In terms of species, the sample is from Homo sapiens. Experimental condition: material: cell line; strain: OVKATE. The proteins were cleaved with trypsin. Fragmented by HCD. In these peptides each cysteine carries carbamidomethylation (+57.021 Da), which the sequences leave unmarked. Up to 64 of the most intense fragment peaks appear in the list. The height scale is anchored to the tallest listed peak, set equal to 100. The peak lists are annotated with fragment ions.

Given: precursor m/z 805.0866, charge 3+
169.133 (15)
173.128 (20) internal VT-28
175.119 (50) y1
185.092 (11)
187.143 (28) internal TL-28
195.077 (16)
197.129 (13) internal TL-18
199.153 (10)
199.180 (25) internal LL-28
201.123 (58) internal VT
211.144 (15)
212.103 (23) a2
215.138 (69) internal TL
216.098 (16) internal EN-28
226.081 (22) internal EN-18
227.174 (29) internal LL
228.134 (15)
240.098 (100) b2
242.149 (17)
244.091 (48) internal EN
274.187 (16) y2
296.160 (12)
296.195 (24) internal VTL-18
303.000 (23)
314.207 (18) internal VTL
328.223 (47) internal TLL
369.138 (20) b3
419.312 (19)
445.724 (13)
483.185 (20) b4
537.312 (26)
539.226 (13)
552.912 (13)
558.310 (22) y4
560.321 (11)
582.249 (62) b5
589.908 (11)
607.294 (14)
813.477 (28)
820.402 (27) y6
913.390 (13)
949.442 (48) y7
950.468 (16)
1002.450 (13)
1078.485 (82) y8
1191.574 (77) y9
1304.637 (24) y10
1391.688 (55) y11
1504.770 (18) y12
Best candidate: [Gln->pyro-Glu]-QQENVTLLLSLLEEFDFHVR [99%]
Mods: cyclisation to pyroglutamate on the N-terminus
Formula: C110H169N27O34
Source protein: General vesicular transport factor p115 (USO1, O60763)
Taxon: Homo sapiens
Precursor neutral mass: 2412.238 Da